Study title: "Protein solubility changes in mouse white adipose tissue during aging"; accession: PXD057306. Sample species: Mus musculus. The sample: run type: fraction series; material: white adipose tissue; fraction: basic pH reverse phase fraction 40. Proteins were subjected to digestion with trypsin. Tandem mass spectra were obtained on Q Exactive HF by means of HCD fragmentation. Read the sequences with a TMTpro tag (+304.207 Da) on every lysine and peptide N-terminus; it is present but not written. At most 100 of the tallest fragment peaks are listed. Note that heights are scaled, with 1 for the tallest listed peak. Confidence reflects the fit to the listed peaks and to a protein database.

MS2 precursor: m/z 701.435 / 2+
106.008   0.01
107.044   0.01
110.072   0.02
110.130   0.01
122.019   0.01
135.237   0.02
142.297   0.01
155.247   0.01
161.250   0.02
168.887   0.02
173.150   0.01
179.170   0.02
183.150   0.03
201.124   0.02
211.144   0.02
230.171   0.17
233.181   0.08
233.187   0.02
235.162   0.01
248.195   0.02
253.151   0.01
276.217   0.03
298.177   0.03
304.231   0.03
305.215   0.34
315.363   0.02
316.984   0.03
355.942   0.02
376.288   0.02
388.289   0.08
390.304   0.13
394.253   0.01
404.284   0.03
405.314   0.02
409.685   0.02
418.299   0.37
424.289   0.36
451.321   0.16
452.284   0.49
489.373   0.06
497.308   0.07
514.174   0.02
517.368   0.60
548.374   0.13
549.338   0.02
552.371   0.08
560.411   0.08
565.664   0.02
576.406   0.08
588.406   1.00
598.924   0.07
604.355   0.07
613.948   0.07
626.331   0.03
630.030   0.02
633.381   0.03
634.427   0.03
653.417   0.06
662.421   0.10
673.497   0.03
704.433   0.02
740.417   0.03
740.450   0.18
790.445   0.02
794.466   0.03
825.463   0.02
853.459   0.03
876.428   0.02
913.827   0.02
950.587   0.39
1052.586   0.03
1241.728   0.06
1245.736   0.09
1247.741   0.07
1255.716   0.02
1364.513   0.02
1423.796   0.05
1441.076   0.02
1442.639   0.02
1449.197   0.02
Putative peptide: FPISTTK [98%]
Calculated monoisotopic mass: 1400.8524 Da
Intensity explained: 34%
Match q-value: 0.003
Source protein: Protein phosphatase 1 regulatory subunit 12A (Ppp1r12a, Q9DBR7)
Taxon: Mus musculus
Order taken from the database: none
Peak identities:
451.321  y1 +K
552.371  y2 +T
653.417  y3 +T
740.450  y4 +S
950.587  y6 +PI
452.284  b1 +F
549.338  b2 +P
662.421  b3 +I
424.289  a1
634.427  a3
298.177  int(PIS)
305.215  intact tag